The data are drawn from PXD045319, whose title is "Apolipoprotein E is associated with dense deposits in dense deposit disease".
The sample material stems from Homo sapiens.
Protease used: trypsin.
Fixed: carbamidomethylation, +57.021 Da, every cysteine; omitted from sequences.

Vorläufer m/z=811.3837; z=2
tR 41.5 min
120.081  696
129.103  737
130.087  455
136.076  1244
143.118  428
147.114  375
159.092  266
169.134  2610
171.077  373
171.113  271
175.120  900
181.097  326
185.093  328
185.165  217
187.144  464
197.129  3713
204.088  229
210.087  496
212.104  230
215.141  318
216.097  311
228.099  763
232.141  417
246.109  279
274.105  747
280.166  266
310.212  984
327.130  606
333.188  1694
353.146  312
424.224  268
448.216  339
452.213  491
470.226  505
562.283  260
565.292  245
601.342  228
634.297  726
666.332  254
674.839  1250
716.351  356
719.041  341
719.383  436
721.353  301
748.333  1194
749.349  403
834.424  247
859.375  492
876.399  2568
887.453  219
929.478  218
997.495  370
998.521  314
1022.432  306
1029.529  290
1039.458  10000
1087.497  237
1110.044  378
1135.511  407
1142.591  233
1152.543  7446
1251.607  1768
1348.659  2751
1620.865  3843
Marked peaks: 136.076 is imm Y; 159.092 is imm W; 169.134 is int PV-28; 175.120 is y1; 197.129 is int PV; 232.141 is y2; 246.109 is a3; 274.105 is b3; 310.212 is int PVI; 333.188 is y3; 353.146 is b4-18; 448.216 is y4; 452.213 is b5-18; 470.226 is b5; 565.292 is b6-18; 634.297 is y5; 666.332 is y11-17^2; 674.839 is y11^2; 716.351 is y12-18^2; 748.333 is y6; 859.375 is y7-17; 876.399 is y7; 1022.432 is y8-17; 1039.458 is y8; 1135.511 is y9-17; 1152.543 is y9; 1251.607 is y10; 1348.659 is y11
Candidates, best first: {"DGTPVIYQNWDTGR": 0.99}
Modifications: none
Calculated mass: 1620.7532 Da
Precursor error: -0.2 ppm
Matched intensity: 73%
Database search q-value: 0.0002
Source protein: Secretory phospholipase A2 receptor (PLA2R1, Q13018)
Position in protein: 890-903
Protein's organism: Homo sapiens
Precursor neutral mass: 1620.753 Da
Residues the ladder does not order: D1-T3